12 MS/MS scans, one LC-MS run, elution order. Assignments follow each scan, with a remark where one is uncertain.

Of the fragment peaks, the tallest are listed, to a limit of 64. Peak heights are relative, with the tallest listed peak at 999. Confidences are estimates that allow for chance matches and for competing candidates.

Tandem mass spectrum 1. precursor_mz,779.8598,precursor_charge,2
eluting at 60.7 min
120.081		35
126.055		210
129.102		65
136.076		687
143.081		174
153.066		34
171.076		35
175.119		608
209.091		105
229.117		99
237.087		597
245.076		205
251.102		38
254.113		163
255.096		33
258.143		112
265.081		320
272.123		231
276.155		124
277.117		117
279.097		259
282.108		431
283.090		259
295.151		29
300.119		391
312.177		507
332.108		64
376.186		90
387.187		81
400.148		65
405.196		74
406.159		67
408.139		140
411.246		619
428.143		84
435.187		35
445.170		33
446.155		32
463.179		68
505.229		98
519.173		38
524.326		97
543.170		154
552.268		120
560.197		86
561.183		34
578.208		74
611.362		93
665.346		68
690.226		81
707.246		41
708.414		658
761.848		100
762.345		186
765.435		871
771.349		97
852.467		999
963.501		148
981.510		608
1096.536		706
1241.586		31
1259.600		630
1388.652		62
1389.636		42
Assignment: (ac)-QEYDESGPSIVHR
Confidence in the match: outside chance
Peak assignments:
120.081		35 "?"
126.055		210 "?"
129.102		65 "?"
136.076		687 "imm Y"
143.081		174 "a1"
153.066		34 "?"
171.076		35 "b1"
175.119		608 "y1"
209.091		105 "?"
229.117		99 "?"
237.087		597 "?"
245.076		205 "internal DE"
251.102		38 "internal YD-CO"
254.113		163 "?"
255.096		33 "?"
258.143		112 "?"
265.081		320 "?"
272.123		231 "a2"
276.155		124 "?"
277.117		117 "?"
279.097		259 "internal YD"
282.108		431 "b2-H2O"
283.090		259 "b2-NH3"
295.151		29 "y2-NH3"
300.119		391 "b2"
312.177		507 "y2"
332.108		64 "internal DES"
376.186		90 "?"
387.187		81 "?"
400.148		65 "?"
405.196		74 "?"
406.159		67 "?"
408.139		140 "internal EYD"
411.246		619 "y3"
428.143		84 "?"
435.187		35 "a3"
445.170		33 "b3-H2O"
446.155		32 "b3-NH3"
463.179		68 "b3"
505.229		98 "?"
519.173		38 "?"
524.326		97 "y4"
543.170		154 "?"
552.268		120 "?"
560.197		86 "b4-H2O"
561.183		34 "b4-NH3"
578.208		74 "b4"
611.362		93 "y5"
665.346		68 "?"
690.226		81 "b5-NH3"
707.246		41 "b5"
708.414		658 "y6"
761.848		100 "?"
762.345		186 "?"
765.435		871 "y7"
771.349		97 "precursor-NH3 2+"
852.467		999 "y8"
963.501		148 "y9-H2O"
981.510		608 "y9"
1096.536		706 "y10"
1241.586		31 "y11-H2O"
1259.600		630 "y11"
1388.652		62 "y12"
1389.636		42 "?"

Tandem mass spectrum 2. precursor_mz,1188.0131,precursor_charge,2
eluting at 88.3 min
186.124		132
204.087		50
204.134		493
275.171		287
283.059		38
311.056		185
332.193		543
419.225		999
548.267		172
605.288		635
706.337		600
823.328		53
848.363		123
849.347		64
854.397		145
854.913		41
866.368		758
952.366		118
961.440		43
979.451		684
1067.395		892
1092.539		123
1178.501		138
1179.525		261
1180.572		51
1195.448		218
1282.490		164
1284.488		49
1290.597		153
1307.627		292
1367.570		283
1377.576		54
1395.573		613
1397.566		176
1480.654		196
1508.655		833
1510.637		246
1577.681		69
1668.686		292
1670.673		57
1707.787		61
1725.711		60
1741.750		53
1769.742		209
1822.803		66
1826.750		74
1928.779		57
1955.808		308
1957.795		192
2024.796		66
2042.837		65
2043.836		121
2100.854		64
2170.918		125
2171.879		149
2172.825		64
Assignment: MMC(cam)SELNNHFILIS(ph)GESGAGK
Confidence in the match: favoured
Competing matches: NMLIDC(cam)ENQC(cam)VIIS(ph)GESGAGK, outside chance
The evidence is split between these peptides.
Peak assignments, assuming the first:
186.124		132 "y2-H2O"
204.087		50 "?"
204.134		493 "y2"
275.171		287 "y3"
283.059		38 "?"
311.056		185 "?"
332.193		543 "y4"
419.225		999 "y5"
548.267		172 "y6"
605.288		635 "y7"
706.337		600 "?"
823.328		53 "?"
848.363		123 "?"
849.347		64 "?"
854.397		145 "?"
854.913		41 "?"
866.368		758 "?"
952.366		118 "?"
961.440		43 "?"
979.451		684 "?"
1067.395		892 "?"
1092.539		123 "?"
1178.501		138 "?"
1179.525		261 "?"
1180.572		51 "?"
1195.448		218 "?"
1282.490		164 "?"
1284.488		49 "?"
1290.597		153 "?"
1307.627		292 "?"
1367.570		283 "?"
1377.576		54 "b11"
1395.573		613 "?"
1397.566		176 "?"
1480.654		196 "?"
1508.655		833 "?"
1510.637		246 "?"
1577.681		69 "?"
1668.686		292 "?"
1670.673		57 "?"
1707.787		61 "?"
1725.711		60 "?"
1741.750		53 "?"
1769.742		209 "?"
1822.803		66 "?"
1826.750		74 "?"
1928.779		57 "?"
1955.808		308 "?"
1957.795		192 "?"
2024.796		66 "?"
2042.837		65 "?"
2043.836		121 "b17"
2100.854		64 "b18"
2170.918		125 "?"
2171.879		149 "b19"
2172.825		64 "?"

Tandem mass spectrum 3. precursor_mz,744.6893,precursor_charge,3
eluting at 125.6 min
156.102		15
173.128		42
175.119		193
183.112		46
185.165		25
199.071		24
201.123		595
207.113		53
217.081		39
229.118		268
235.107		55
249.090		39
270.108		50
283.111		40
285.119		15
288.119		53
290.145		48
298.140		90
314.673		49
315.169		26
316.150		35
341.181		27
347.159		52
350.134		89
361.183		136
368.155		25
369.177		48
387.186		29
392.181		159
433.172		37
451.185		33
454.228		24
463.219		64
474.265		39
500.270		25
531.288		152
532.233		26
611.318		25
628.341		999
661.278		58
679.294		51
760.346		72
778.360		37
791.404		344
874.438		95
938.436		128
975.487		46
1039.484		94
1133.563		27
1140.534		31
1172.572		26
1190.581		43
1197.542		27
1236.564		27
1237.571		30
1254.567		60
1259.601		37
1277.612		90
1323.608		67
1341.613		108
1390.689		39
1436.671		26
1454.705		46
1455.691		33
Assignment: DLYAN(deam)TVLSGGTTM(ox)YPGIADR
Confidence in the match: uncertain
Competing matches: DLYAN(deam)TVLSGGTTM(ox)YPGLADR, uncertain
Mass alone cannot separate the I and L versions.
Peak assignments, assuming the first:
156.102		15 "?"
173.128		42 "?"
175.119		193 "y1"
183.112		46 "?"
185.165		25 "?"
199.071		24 "internal N(deam)T-H2O"
201.123		595 "a2"
207.113		53 "internal YA-CO"
217.081		39 "internal N(deam)T"
229.118		268 "b2"
235.107		55 "internal YA"
249.090		39 "internal TM(ox)"
270.108		50 "internal AN(deam)T-H2O"
283.111		40 "?"
285.119		15 "?"
288.119		53 "internal AN(deam)T"
290.145		48 "y2"
298.140		90 "internal N(deam)TV-H2O"
314.673		49 "y6 2+"
315.169		26 "?"
316.150		35 "internal N(deam)TV"
341.181		27 "?"
347.159		52 "?"
350.134		89 "internal YAN(deam)"
361.183		136 "y3"
368.155		25 "?"
369.177		48 "?"
387.186		29 "internal AN(deam)TV"
392.181		159 "b3"
433.172		37 "?"
451.185		33 "internal YAN(deam)T"
454.228		24 "internal PGIAD"
463.219		64 "b4"
474.265		39 "y4"
500.270		25 "?"
531.288		152 "y5"
532.233		26 "?"
611.318		25 "y6-NH3"
628.341		999 "y6"
661.278		58 "b6-H2O"
679.294		51 "b6"
760.346		72 "b7-H2O"
778.360		37 "b7"
791.404		344 "y7"
874.438		95 "y8-CH4SO"
938.436		128 "y8"
975.487		46 "y9-CH4SO"
1039.484		94 "y9"
1133.563		27 "y11-CH4SO"
1140.534		31 "y10"
1172.572		26 "?"
1190.581		43 "y12-CH4SO"
1197.542		27 "?"
1236.564		27 "y12-H2O"
1237.571		30 "y12-H2O isotope"
1254.567		60 "y12"
1259.601		37 "?"
1277.612		90 "y13-CH4SO"
1323.608		67 "y13-H2O"
1341.613		108 "y13"
1390.689		39 "y14-CH4SO"
1436.671		26 "y14-H2O"
1454.705		46 "y14"
1455.691		33 "?"

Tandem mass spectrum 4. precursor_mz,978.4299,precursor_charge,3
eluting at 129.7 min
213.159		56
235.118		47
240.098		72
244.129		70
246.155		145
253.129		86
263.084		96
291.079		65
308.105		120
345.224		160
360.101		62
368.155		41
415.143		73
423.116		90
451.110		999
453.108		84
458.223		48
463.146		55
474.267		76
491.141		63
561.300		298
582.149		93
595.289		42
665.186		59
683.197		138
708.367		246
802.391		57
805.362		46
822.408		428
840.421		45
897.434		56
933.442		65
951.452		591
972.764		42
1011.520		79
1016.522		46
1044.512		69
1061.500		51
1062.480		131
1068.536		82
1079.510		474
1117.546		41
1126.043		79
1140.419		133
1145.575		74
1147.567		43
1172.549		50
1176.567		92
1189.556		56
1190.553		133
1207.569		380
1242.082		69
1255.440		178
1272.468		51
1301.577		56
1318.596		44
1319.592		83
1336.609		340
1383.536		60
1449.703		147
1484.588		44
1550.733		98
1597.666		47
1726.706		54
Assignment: not identified

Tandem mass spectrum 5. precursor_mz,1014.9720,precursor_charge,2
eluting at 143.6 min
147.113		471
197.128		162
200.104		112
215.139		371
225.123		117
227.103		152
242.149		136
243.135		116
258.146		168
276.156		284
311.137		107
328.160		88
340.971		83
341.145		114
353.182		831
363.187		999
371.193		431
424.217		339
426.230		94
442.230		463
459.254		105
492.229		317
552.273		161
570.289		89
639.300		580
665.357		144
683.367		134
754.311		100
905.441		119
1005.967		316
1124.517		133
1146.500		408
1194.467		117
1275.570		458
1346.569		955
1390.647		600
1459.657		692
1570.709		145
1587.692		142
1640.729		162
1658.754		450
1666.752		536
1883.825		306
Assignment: ELQAQIAELQEDFESEK with a sodium ion in place of a proton (+21.982 Da) (unlocalised)
Confidence in the match: probable
Protein: Myosin-10 (Myh10, Q61879)
Peak assignments:
147.113		471 "y1"
197.128		162 "?"
200.104		112 "internal QA"
215.139		371 "a2"
225.123		117 "b2-H2O"
227.103		152 "?"
242.149		136 "internal LQ"
243.135		116 "b2"
258.146		168 "y2-H2O"
276.156		284 "y2"
311.137		107 "?"
328.160		88 "internal QAQ"
340.971		83 "?"
341.145		114 "?"
353.182		831 "b3-H2O"
363.187		999 "y3"
371.193		431 "b3"
424.217		339 "b4-H2O"
426.230		94 "?"
442.230		463 "b4"
459.254		105 "?"
492.229		317 "y4"
552.273		161 "b5-H2O"
570.289		89 "b5"
639.300		580 "y5"
665.357		144 "b6-H2O"
683.367		134 "b6"
754.311		100 "?"
905.441		119 "b8"
1005.967		316 "precursor-H2O 2+"
1124.517		133 "y9"
1146.500		408 "?"
1194.467		117 "?"
1275.570		458 "?"
1346.569		955 "y11"
1390.647		600 "b12"
1459.657		692 "y12"
1570.709		145 "?"
1587.692		142 "?"
1640.729		162 "y14-H2O"
1658.754		450 "y14"
1666.752		536 "b14"
1883.825		306 "?"

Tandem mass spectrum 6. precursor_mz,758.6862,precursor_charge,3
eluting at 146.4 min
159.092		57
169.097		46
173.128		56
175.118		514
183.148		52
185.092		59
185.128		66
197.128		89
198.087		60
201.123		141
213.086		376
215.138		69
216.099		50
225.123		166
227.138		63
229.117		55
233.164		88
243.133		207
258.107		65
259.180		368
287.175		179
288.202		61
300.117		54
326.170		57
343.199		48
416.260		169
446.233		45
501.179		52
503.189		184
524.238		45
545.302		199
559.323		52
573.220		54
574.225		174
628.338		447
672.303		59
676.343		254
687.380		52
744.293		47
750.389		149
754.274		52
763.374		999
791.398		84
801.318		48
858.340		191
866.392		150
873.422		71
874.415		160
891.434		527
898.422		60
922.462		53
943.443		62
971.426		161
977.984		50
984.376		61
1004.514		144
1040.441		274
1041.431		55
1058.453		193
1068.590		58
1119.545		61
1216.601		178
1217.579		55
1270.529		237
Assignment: (+26)-IFC(cam)C(cam)HGGLSPDLQSMEQIR
Confidence in the match: favoured
Peak assignments:
159.092		57 "?"
169.097		46 "?"
173.128		56 "internal LS-CO"
175.118		514 "y1"
183.148		52 "?"
185.092		59 "internal SP"
185.128		66 "?"
197.128		89 "?"
198.087		60 "internal QS-H2O"
201.123		141 "internal LS"
213.086		376 "internal PD"
215.138		69 "?"
216.099		50 "internal QS"
225.123		166 "?"
227.138		63 "?"
229.117		55 "internal DL"
233.164		88 "?"
243.133		207 "?"
258.107		65 "internal EQ"
259.180		368 "a2"
287.175		179 "b2"
288.202		61 "y2"
300.117		54 "internal SPD"
326.170		57 "internal PDL"
343.199		48 "?"
416.260		169 "y3"
446.233		45 "?"
501.179		52 "?"
503.189		184 "?"
524.238		45 "?"
545.302		199 "y4"
559.323		52 "?"
573.220		54 "?"
574.225		174 "?"
628.338		447 "?"
672.303		59 "internal PDLQSM"
676.343		254 "y5"
687.380		52 "?"
744.293		47 "b5"
750.389		149 "?"
754.274		52 "?"
763.374		999 "y6"
791.398		84 "?"
801.318		48 "b6"
858.340		191 "b7"
866.392		150 "?"
873.422		71 "y7-H2O"
874.415		160 "y7-NH3"
891.434		527 "y7"
898.422		60 "?"
922.462		53 "?"
943.443		62 "?"
971.426		161 "b8"
977.984		50 "?"
984.376		61 "?"
1004.514		144 "y8"
1040.441		274 "b9-H2O"
1041.431		55 "?"
1058.453		193 "b9"
1068.590		58 "?"
1119.545		61 "y9"
1216.601		178 "y10"
1217.579		55 "?"
1270.529		237 "b11"

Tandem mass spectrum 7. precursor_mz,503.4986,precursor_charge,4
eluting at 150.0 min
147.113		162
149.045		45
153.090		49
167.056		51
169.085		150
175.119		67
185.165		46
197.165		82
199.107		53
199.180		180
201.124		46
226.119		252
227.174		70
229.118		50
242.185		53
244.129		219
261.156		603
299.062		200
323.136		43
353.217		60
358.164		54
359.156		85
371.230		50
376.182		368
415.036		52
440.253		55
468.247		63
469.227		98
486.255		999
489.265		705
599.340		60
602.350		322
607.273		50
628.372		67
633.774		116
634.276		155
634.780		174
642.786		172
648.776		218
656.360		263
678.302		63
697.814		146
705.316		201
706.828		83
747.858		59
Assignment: KIEDLGAAMEEALILDNK and a calcium ion in place of two protons (+37.947 Da), position not fixed by the fragments
Confidence in the match: probable
Protein: Spectrin alpha chain, non-erythrocytic 1 (Sptan1, P16546)
Peak assignments:
147.113		162 "y1"
149.045		45 "?"
153.090		49 "?"
167.056		51 "?"
169.085		150 "?"
175.119		67 "?"
185.165		46 "?"
197.165		82 "?"
199.107		53 "?"
199.180		180 "internal LI-CO"
201.124		46 "internal DL-CO"
226.119		252 "?"
227.174		70 "internal LI"
229.118		50 "internal DL"
242.185		53 "b2"
244.129		219 "y2-NH3"
261.156		603 "y2"
299.062		200 "?"
323.136		43 "?"
353.217		60 "b3-H2O"
358.164		54 "?"
359.156		85 "y3-NH3"
371.230		50 "b3"
376.182		368 "y3"
415.036		52 "?"
440.253		55 "?"
468.247		63 "b4-H2O"
469.227		98 "b4-NH3"
486.255		999 "b4"
489.265		705 "y4"
599.340		60 "b5"
602.350		322 "y5"
607.273		50 "y10 2+"
628.372		67 "?"
633.774		116 "?"
634.276		155 "y11-NH3 2+"
634.780		174 "y11-NH3 2+ isotope"
642.786		172 "y11 2+"
648.776		218 "b12 2+"
656.360		263 "b6"
678.302		63 "?"
697.814		146 "y13-H2O 2+"
705.316		201 "b13 2+"
706.828		83 "y13 2+"
747.858		59 "?"

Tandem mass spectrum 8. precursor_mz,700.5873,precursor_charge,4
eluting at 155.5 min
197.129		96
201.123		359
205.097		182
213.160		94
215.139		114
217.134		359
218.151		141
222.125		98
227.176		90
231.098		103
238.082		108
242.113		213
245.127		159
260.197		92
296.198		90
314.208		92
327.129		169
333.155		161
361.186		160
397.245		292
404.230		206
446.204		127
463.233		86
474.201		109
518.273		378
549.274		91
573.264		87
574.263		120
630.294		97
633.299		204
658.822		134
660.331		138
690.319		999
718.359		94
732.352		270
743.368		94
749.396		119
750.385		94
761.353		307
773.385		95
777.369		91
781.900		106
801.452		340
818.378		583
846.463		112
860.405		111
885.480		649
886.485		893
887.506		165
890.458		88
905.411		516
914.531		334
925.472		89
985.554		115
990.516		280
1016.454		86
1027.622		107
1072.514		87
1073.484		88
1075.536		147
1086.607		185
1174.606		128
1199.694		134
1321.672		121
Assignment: SGPFGQIFRPDNFVFGQSGAGN(deam)NWAK
Confidence in the match: probable
Competing matches: SGPFGQIFRPDNFVFGQSGAGNN(deam)WAK, outside chance
Positional isomers that this scan does not fully resolve.
PTMs: deamidation on N22
Molecular formula: C128H179N35O37
Error: -0.0 ppm
Intensity explained: 52%
Bonds covered: 15 of 25
Stretches of unproven order: S1-P3, F4-G5, I7-R9, P10-N12, F15-Q17, A25-K26
Peak assignments, assuming the first:
197.129		96 "?"
201.123		359 "y2-NH3"
205.097		182 "internal FG"
213.160		94 "?"
215.139		114 "?"
217.134		359 "internal PF-CO"
218.151		141 "y2"
222.125		98 "?"
227.176		90 "?"
231.098		103 "?"
238.082		108 "?"
242.113		213 "b3"
245.127		159 "internal PF"
260.197		92 "?"
296.198		90 "?"
314.208		92 "?"
327.129		169 "internal PDN"
333.155		161 "internal FGQ"
361.186		160 "internal NFV"
397.245		292 "?"
404.230		206 "y3"
446.204		127 "b5"
463.233		86 "?"
474.201		109 "internal PDNF"
518.273		378 "y4"
549.274		91 "?"
573.264		87 "internal PDNFV"
574.263		120 "b6"
630.294		97 "?"
633.299		204 "y5"
658.822		134 "b12 2+"
660.331		138 "?"
690.319		999 "y6"
718.359		94 "?"
732.352		270 "b13 2+"
743.368		94 "?"
749.396		119 "?"
750.385		94 "?"
761.353		307 "y7"
773.385		95 "b14-NH3 2+"
777.369		91 "?"
781.900		106 "b14 2+"
801.452		340 "?"
818.378		583 "y8"
846.463		112 "?"
860.405		111 "?"
885.480		649 "?"
886.485		893 "?"
887.506		165 "?"
890.458		88 "?"
905.411		516 "y9"
914.531		334 "?"
925.472		89 "?"
985.554		115 "?"
990.516		280 "b9"
1016.454		86 "y10-NH3"
1027.622		107 "?"
1072.514		87 "?"
1073.484		88 "?"
1075.536		147 "?"
1086.607		185 "?"
1174.606		128 "?"
1199.694		134 "?"
1321.672		121 "?"

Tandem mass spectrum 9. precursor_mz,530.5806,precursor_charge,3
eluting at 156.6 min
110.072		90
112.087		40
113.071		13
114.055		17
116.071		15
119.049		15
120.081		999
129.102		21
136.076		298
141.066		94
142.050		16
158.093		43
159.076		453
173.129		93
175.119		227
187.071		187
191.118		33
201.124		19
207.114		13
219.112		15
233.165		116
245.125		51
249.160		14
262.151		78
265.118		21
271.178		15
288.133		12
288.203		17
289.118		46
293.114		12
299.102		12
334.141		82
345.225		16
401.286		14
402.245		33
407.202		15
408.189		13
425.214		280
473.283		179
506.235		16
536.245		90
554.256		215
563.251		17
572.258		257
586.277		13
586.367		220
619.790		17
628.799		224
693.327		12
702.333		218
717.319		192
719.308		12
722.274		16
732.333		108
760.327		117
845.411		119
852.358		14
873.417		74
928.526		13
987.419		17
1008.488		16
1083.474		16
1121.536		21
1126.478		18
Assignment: none found

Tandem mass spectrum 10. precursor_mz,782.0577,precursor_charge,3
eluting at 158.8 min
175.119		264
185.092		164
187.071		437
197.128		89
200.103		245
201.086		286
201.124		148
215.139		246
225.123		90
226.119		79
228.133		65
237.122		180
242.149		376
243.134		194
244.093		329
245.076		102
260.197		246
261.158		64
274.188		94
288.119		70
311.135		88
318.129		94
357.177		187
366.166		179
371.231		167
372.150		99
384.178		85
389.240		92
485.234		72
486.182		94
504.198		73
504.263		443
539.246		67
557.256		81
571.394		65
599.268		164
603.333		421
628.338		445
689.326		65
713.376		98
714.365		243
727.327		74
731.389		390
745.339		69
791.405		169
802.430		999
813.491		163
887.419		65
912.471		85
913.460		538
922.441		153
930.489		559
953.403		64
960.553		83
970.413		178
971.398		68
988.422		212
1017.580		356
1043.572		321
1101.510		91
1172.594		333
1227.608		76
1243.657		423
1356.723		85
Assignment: GETTDLQDQIAELQAQVDELK
Confidence in the match: secure
PTMs: none
Molecular formula: C98H162N26O40
Error: +3.0 ppm
Intensity explained: 75%
Bonds covered: 15 of 20
Protein: Myosin-10 (Myh10, Q61879)
Termini: one end was not made by the enzyme
Stretches of unproven order: G1-E2, T4-D5, L6-Q7, D8-Q9, L20-K21
Peak assignments:
175.119		264 "?"
185.092		164 "?"
187.071		437 "b2"
197.128		89 "?"
200.103		245 "internal QA"
201.086		286 "internal AE"
201.124		148 "?"
215.139		246 "internal EL-CO"
225.123		90 "internal EL-H2O"
226.119		79 "?"
228.133		65 "internal QV"
237.122		180 "?"
242.149		376 "internal LQ"
243.134		194 "internal EL"
244.093		329 "internal QD"
245.076		102 "internal DE"
260.197		246 "y2"
261.158		64 "?"
274.188		94 "?"
288.119		70 "b3"
311.135		88 "?"
318.129		94 "internal TTD"
357.177		187 "internal DLQ"
366.166		179 "?"
371.231		167 "y3-H2O"
372.150		99 "internal QDQ"
384.178		85 "?"
389.240		92 "y3"
485.234		72 "internal LQDQ"
486.182		94 "b5-H2O"
504.198		73 "b5"
504.263		443 "y4"
539.246		67 "?"
557.256		81 "?"
571.394		65 "?"
599.268		164 "b6-H2O"
603.333		421 "y5"
628.338		445 "?"
689.326		65 "?"
713.376		98 "y6-H2O"
714.365		243 "y6-NH3"
727.327		74 "b7-H2O"
731.389		390 "y6"
745.339		69 "b7"
791.405		169 "y14-H2O 2+"
802.430		999 "y7"
813.491		163 "?"
887.419		65 "?"
912.471		85 "y8-H2O"
913.460		538 "y8-NH3"
922.441		153 "?"
930.489		559 "y8"
953.403		64 "?"
960.553		83 "?"
970.413		178 "b9-H2O"
971.398		68 "b9-NH3"
988.422		212 "b9"
1017.580		356 "?"
1043.572		321 "y9"
1101.510		91 "b10"
1172.594		333 "y10"
1227.608		76 "?"
1243.657		423 "y11"
1356.723		85 "y12"

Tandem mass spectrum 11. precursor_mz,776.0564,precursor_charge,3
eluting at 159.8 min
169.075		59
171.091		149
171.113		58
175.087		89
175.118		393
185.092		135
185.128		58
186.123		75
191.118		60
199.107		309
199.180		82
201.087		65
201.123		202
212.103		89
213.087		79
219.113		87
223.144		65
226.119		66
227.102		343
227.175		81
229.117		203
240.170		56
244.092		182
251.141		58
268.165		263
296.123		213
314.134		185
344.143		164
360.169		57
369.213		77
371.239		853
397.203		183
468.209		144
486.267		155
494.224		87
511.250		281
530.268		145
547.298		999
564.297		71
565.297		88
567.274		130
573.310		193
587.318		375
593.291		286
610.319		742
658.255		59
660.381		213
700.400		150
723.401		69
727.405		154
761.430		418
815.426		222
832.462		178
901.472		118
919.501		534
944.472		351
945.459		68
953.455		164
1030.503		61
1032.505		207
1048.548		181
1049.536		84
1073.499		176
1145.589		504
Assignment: (+26)-QLENVLDDLDPESATLPAGFR
Confidence in the match: probable
PTMs: an acetaldehyde adduct on the N-terminus
Error: -0.6 ppm
Intensity explained: 63%
Bonds covered: 14 of 20
Protein: Tropomodulin-2 (Tmod2, Q9JKK7)
Stretches of unproven order: Q1-L2, L9-D10, P17-F20
Peak assignments:
169.075		59 "?"
171.091		149 "?"
171.113		58 "?"
175.087		89 "?"
175.118		393 "y1"
185.092		135 "internal DP-CO"
185.128		58 "?"
186.123		75 "?"
191.118		60 "?"
199.107		309 "internal PE-CO"
199.180		82 "?"
201.087		65 "?"
201.123		202 "internal LD-CO"
212.103		89 "?"
213.087		79 "internal DP"
219.113		87 "?"
223.144		65 "?"
226.119		66 "internal PAG"
227.102		343 "internal PE"
227.175		81 "?"
229.117		203 "internal LD"
240.170		56 "a2"
244.092		182 "internal EN"
251.141		58 "b2-NH3"
268.165		263 "b2"
296.123		213 "internal PES-H2O"
314.134		185 "internal PES"
344.143		164 "internal LDD"
360.169		57 "?"
369.213		77 "a3"
371.239		853 "?"
397.203		183 "b3"
468.209		144 "?"
486.267		155 "?"
494.224		87 "b4-NH3"
511.250		281 "b4"
530.268		145 "y5-NH3"
547.298		999 "y5"
564.297		71 "y11-H2O 2+"
565.297		88 "?"
567.274		130 "?"
573.310		193 "?"
587.318		375 "?"
593.291		286 "b5-NH3"
610.319		742 "b5"
658.255		59 "?"
660.381		213 "y6"
700.400		150 "?"
723.401		69 "b6"
727.405		154 "?"
761.430		418 "y7"
815.426		222 "?"
832.462		178 "y8"
901.472		118 "?"
919.501		534 "y9"
944.472		351 "?"
945.459		68 "?"
953.455		164 "b8"
1030.503		61 "?"
1032.505		207 "?"
1048.548		181 "y10"
1049.536		84 "?"
1073.499		176 "?"
1145.589		504 "y11"

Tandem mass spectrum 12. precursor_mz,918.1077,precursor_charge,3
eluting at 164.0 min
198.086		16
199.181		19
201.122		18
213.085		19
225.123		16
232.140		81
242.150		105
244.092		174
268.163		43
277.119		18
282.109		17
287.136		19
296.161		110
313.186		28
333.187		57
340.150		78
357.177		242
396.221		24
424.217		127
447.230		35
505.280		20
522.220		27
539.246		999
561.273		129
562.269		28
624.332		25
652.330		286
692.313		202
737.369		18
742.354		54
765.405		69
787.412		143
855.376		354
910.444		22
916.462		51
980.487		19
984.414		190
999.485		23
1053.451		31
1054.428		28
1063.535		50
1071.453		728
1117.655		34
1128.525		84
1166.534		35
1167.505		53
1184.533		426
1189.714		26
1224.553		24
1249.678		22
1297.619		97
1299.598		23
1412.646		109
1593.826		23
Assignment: VAEC(cam)NAVRQALQDLLSEYMNNTGR
Confidence in the match: probable
PTMs: carbamidomethylation on C4
Molecular formula: C113H186N36O40S2
Error: -2.0 ppm
Intensity explained: 54%
Bonds covered: 11 of 23
Protein: Catenin alpha-2 (Ctnna2, Q61301)
Termini: one end was not made by the enzyme
Stretches of unproven order: V1-Q12, G23-R24
Peak assignments:
198.086		16 "?"
199.181		19 "?"
201.122		18 "internal LS"
213.085		19 "?"
225.123		16 "?"
232.140		81 "y2"
242.150		105 "internal LQ"
244.092		174 "internal QD"
268.163		43 "?"
277.119		18 "?"
282.109		17 "?"
287.136		19 "?"
296.161		110 "?"
313.186		28 "internal QAL"
333.187		57 "y3"
340.150		78 "?"
357.177		242 "internal LQD"
396.221		24 "?"
424.217		127 "?"
447.230		35 "y4"
505.280		20 "?"
522.220		27 "?"
539.246		999 "?"
561.273		129 "y5"
562.269		28 "?"
624.332		25 "?"
652.330		286 "?"
692.313		202 "y6"
737.369		18 "?"
742.354		54 "?"
765.405		69 "?"
787.412		143 "?"
855.376		354 "y7"
910.444		22 "?"
916.462		51 "?"
980.487		19 "?"
984.414		190 "y8"
999.485		23 "?"
1053.451		31 "?"
1054.428		28 "y9-NH3"
1063.535		50 "?"
1071.453		728 "y9"
1117.655		34 "?"
1128.525		84 "?"
1166.534		35 "y10-H2O"
1167.505		53 "y10-NH3"
1184.533		426 "y10"
1189.714		26 "?"
1224.553		24 "?"
1249.678		22 "?"
1297.619		97 "y11"
1299.598		23 "?"
1412.646		109 "y12"
1593.826		23 "?"

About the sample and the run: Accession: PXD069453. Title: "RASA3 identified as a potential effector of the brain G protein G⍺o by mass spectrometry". Sample species: Mus musculus. The sample: material: whole brain lysate immunoprecipitate; treatment: anti-Gαo IP, GDP; dose: 100 µM nucleotide; extract: gel plug in-gel tryptic digest. The peptides come from proteins digested with trypsin. Instrument of acquisition: Q Exactive Plus.